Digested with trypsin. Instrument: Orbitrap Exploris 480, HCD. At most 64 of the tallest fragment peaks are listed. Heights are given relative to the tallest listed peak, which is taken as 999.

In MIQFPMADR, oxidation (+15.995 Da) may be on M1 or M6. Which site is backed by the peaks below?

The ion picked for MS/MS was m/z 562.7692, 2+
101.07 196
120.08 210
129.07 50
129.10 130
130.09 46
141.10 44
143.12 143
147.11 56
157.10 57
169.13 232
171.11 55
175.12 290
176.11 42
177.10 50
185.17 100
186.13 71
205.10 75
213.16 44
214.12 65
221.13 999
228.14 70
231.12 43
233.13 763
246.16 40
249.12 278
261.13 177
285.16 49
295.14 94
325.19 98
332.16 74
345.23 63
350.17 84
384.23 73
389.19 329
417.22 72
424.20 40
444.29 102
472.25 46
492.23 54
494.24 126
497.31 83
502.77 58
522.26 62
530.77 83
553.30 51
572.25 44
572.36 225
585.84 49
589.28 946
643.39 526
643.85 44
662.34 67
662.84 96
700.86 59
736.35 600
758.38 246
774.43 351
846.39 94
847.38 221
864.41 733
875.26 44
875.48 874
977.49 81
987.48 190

When tested against y5 at 589.28, y6 at 736.35 and y7 at 864.41, the placement at M1 holds and the placement at M6 does not. The modification is located at M1, i.e. M[+15.9949]IQFPMADR.

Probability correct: 0.99
Fragment assignments: y1 (175.12) | y4 (492.23) | y5 (589.28) | y5++ (295.14) | y6 (736.35) | y7 (864.41) | y8 (977.49) | b2 (261.13) | b3 (389.19) | y5-NH3 (572.25) | y7-H2O (846.39) | y7-NH3 (847.38) | b3-CH4SO (325.19) | b4-CH4SO (472.25) | a2 (233.13) | p-CH4SO++ (530.77) | imm Q (101.07) | imm F (120.08)